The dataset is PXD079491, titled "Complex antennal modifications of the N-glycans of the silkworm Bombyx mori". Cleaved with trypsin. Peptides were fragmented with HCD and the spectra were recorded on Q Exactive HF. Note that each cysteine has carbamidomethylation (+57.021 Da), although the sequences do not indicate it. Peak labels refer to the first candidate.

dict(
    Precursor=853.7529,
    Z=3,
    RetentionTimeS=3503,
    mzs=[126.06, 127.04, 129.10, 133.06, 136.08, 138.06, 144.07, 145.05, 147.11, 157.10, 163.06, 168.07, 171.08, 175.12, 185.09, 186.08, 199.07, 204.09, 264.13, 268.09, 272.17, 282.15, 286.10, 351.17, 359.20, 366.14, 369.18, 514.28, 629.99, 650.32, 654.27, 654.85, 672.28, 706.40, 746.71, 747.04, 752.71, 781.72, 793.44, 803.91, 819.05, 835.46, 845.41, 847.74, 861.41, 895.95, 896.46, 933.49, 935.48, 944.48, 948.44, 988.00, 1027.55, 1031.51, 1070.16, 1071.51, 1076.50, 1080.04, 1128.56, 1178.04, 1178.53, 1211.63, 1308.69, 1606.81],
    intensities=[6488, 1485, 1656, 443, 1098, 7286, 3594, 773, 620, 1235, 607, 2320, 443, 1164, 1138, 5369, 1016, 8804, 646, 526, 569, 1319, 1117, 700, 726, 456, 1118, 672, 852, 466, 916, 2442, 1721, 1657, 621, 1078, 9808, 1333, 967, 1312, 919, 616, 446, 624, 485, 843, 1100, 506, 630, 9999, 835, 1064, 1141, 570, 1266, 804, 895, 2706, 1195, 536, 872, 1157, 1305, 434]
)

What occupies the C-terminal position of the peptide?
R = arginine.

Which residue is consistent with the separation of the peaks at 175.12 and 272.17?
Difference 97.05, in line with proline (P) (residue mass 97.05).

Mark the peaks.
175.12 = y1 +R, 272.17 = y2 +P, 359.20 = y3 +S, 706.40 = y6 +PHI, 793.44 = y7 +S, 1027.55 = y9 +PH, 514.28 = y9++, 1211.63 = y11 +PS, 1308.69 = y12 +P, 654.85 = y12++, 1606.81 = y15 +PNS, 803.91 = y15++, 895.95 = y17++ +PS, 944.48 = y18++ +P, 988.00 = y19++ +S, 1031.51 = y20++ +S, 1080.04 = y21++ +P, 1128.56 = y22++ +P, 752.71 = y22+++, 781.72 = y23+++ +S, 672.28 = b7, 935.48 = y18-H2O++, 199.07 = b2-H2O, 286.10 = b3-H2O, 654.27 = b7-H2O, 847.74 = precursor-H2O+++, 264.13 = int. SPP-H2O, 282.15 = int. SPP, 369.18 = int. SPPS, 896.46 = y17++ M+1

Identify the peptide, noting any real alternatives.
DTSPPSSPPSPNSPPSPHSPHISPR 0.99